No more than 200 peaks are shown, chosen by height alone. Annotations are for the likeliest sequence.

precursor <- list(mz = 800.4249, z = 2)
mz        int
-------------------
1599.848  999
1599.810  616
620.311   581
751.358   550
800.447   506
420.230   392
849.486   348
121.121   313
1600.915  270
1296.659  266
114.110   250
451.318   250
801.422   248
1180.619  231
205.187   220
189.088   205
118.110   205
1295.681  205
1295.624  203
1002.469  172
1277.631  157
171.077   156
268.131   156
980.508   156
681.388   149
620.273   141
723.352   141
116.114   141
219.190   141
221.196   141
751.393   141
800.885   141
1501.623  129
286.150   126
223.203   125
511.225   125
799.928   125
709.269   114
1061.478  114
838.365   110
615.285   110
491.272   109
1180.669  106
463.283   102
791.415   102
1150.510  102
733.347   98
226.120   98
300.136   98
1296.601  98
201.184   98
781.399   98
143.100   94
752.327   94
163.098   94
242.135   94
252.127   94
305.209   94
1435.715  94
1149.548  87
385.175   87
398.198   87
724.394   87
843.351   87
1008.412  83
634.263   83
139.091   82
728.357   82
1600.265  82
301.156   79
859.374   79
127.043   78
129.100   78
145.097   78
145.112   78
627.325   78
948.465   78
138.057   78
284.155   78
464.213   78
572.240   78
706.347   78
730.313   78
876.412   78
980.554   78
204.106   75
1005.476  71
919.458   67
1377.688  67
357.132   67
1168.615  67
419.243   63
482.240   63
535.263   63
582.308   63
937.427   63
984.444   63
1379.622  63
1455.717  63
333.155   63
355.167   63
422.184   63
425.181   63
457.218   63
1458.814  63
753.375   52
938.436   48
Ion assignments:
y1 451.318
y5 849.486
y6 980.554
y8 1180.619
b2 491.272
b3 620.311
b4 751.358
b6 919.458
b8 1149.548
y8-NH3^2 582.308
b4-H2O 733.347
b7-H2O 1002.469
a2 463.283
precursor-H2O^2 791.415
precursor 1599.848
int(MPA) 300.136
reporter ion 114.110
reporter ion 116.114
reporter ion 118.110
reporter ion 121.121
Ranked matches:
1) (itraq8)-DAEMPATEK(itraq8) [high, 99%]
Precursor mass error: -5.2 ppm | Share of listed intensity explained: 32% | Backbone bonds with an ion: 6 of 8 | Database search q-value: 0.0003 | Source protein: Calponin-homology (CH) domain-containing protein (FLNA, A0ABI7VSR4) | Location: 25-33 | Organism: Felis catus | Observed mass: 1598.835 Da

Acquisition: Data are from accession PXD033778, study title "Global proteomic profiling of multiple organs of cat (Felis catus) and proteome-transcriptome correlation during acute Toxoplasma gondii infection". The material is from Felis catus. Experimental condition: time: 7 days post-infection. Cleaved with trypsin. Tandem mass spectra were obtained on TripleTOF 5600.